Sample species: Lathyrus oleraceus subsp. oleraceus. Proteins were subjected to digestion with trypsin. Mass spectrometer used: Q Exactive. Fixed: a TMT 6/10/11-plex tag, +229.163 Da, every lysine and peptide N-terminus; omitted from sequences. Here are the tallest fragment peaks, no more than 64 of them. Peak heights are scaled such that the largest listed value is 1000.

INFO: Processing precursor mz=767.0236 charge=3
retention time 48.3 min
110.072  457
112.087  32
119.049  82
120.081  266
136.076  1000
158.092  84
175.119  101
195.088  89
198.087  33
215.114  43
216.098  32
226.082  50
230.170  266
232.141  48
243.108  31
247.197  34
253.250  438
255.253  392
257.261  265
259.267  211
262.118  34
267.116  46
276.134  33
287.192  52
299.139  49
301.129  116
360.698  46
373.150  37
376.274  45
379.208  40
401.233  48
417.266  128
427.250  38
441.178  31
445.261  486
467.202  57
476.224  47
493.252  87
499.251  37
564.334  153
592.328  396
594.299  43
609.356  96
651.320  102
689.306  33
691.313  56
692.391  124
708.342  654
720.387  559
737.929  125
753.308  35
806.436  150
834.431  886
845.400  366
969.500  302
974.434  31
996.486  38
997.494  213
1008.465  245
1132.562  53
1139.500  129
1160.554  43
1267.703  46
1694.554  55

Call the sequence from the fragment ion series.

The precursor appears at m/z 767.0236 with charge 3+; its neutral mass is 2298.049 Da.

y series, read from the C-terminus, beginning at water plus a proton (19.018):
y1 175.119: +156.101 = R
y2 232.141: +57.022 = G
y3 379.208: +147.067 = F
y4 493.252: +114.044 = N
y5 594.299: +101.047 = T
y6 651.320: +57.021 = G
y7 708.342: +57.022 = G
y8 845.400: +137.058 = H
y9 1008.465: +163.065 = Y
y10 1139.500: +131.035 = M
Remainder from the last y ion to MH+: 1159.56 = a stretch of undetermined residues

The b ions, taken from the N-terminus, build up from a proton (1.007):
b1 287.192: +286.185 = G with the terminal +229.16
b3 445.261: +158.069 = possibly A + S, or G + T
b4 592.328: +147.067 = F
b5 720.387: +128.059 = Q
b6 834.431: +114.044 = N
b7 997.494: +163.063 = Y
b8 1160.554: +163.060 = Y

Putting the steps together: G[gap 158.069]FQNYYMYHGGTNFGR. This is not a full sequence.

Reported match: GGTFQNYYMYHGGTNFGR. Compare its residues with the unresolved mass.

158.069 = GT (calculated 158.069)
Total: 2298.048 Da calculated, 2298.049 Da from the precursor.

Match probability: 99%
Explained peaks: 110.072 Imm-H; 112.087 Imm-R-NH3; 120.081 Imm-F; 136.076 Imm-Y; 158.092 y1-NH3+; 175.119 y1+; 195.088 internal-HG; 198.087 internal-TN-H2O; 215.114 y2-NH3+; 216.098 internal-TN; 230.170 whole tag; 232.141 y2+; 243.108 internal-QN; 262.118 internal-NF; 276.134 internal-FQ; 287.192 b1+; 301.129 internal-YH; 379.208 y3+; 417.266 a3+; 427.250 b3-H2O+; 441.178 internal-NYY; 445.261 b3+; 476.224 y4-NH3+; 493.252 y4+; 564.334 a4+; 592.328 b4+; 594.299 y5+; 651.320 y6+; 691.313 y7-NH3+; 692.391 a5+; 708.342 y7+; 720.387 b5+; 806.436 a6+; 834.431 b6+; 845.400 y8+; 969.500 a7+; 997.494 b7+; 1008.465 y9+; 1132.562 a8+; 1139.500 y10+; 1160.554 b8+